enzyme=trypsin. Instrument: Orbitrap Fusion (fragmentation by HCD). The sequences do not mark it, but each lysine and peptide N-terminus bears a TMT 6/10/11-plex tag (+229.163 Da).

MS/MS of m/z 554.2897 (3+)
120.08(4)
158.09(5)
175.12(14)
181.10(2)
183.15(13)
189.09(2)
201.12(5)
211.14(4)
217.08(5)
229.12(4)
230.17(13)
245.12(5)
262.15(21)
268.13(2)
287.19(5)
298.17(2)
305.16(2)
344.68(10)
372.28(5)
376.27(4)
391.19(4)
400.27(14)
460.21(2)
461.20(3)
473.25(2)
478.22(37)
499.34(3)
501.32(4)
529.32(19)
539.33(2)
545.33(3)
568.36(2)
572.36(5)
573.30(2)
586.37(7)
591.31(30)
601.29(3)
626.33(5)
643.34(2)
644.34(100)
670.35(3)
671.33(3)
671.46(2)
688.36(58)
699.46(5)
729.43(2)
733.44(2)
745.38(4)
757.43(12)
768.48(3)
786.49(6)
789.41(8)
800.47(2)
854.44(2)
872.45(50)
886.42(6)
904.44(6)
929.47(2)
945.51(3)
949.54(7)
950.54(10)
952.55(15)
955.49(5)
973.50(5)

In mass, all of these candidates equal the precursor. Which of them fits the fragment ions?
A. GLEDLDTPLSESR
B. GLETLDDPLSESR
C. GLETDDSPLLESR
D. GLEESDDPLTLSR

Selected: A, GLEDLDTPLSESR.

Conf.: 99%
Peak labels: 158.09 = y1-NH3, 175.12 = y1, 183.15 = internal PL-CO, 189.09 = internal DT-CO, 201.12 = internal LS, 211.14 = internal PL, 217.08 = internal DT, 229.12 = internal DL, 230.17 = whole tag, 245.12 = y2-NH3, 262.15 = y2, 287.19 = b1, 298.17 = internal PLS, 344.68 = y6(2+), 372.28 = a2, 391.19 = y3, 400.27 = b2, 460.21 = y4-H2O, 461.20 = y4-NH3, 478.22 = y4, 501.32 = a3, 529.32 = b3, 573.30 = y5-H2O, 591.31 = y5, 626.33 = b4-H2O, 644.34 = b4, 670.35 = y6-H2O, 671.33 = y6-NH3, 688.36 = y6, 729.43 = a5, 757.43 = b5, 789.41 = y7, 854.44 = b6-H2O, 872.45 = b6, 886.42 = y8-H2O, 904.44 = y8, 945.51 = a7, 955.49 = b7-H2O, 973.50 = b7